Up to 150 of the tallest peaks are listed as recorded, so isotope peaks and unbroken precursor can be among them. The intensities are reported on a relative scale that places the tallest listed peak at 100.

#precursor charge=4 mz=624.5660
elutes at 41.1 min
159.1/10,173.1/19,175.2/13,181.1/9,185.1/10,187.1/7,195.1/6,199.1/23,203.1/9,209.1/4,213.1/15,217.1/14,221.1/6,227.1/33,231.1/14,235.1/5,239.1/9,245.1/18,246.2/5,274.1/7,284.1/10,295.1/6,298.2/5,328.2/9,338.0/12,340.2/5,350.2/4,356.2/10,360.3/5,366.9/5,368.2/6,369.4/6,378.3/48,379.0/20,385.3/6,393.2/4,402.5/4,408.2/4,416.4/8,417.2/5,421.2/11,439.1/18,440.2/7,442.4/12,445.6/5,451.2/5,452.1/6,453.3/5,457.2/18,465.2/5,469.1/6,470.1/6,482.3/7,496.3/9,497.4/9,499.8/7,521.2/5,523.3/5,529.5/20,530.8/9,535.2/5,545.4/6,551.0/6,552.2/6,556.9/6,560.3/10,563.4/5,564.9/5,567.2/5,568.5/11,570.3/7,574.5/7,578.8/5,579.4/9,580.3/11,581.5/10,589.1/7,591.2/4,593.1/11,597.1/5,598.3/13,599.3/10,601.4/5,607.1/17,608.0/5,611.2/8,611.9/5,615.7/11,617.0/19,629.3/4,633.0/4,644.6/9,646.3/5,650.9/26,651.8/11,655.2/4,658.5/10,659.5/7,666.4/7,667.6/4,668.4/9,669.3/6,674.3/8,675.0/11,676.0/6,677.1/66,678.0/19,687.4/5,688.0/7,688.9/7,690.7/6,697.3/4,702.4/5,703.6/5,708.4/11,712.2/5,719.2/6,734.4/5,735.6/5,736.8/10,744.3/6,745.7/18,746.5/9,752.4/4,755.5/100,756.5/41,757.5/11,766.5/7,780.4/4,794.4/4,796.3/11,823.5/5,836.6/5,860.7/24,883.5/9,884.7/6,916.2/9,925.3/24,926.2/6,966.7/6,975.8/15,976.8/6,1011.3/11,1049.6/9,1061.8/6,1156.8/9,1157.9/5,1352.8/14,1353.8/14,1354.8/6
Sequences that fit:
1) EDETATEETHPVSWKPEIIKR, probability 0.99
Calculated mass: 2494.2340 Da | Mass error: +0.4 ppm | Intensity explained: 39% | From protein: Pleiotropic regulator 1 (Plrg1, Q922V4) | Position in protein: 490-510 | Measured neutral mass: 2494.235 Da | Stretches of unproven order: E1-D2, P11-V12, S13-W14, I19-K20
Annotated peaks: 175.2: y1, 416.4: y3, 529.5: y4, 658.5: y5, 755.5: y6, 378.3: y6++, 883.5: y7, 442.4: y7++, 1156.8: y9, 1352.8: y11, 677.1: y11++, 745.7: y12++, 796.3: y13++, 860.7: y14++, 925.3: y15++, 975.8: y16++, 1011.3: y17++, 1061.8: y18++, 245.1: b2, 227.1: b2-H2O, 356.2: b3-H2O, 457.2: b4-H2O, 629.3: b6-H2O, 217.1: a2, 159.1: W immonium, 756.5: y6 13C, 884.7: y7 13C, 1157.9: y9 13C, 1353.8: y11 13C

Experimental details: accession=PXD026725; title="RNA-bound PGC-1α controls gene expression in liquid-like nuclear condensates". The sample analysed here came from Mus musculus. The study asks how the C-terminal domain of the transcriptional coactivator PGC-1α binds RNA and assembles protein complexes in muscle cells. Recombinant His-tagged PGC-1α CTD was used to pull down interacting proteins from C2C12 myotube nuclear extracts, with or without RNase treatment, against no-bait controls; TMT proteomics was also performed. Proteins were subjected to digestion with trypsin. The fragment scans are low resolution (about ±0.5 m/z).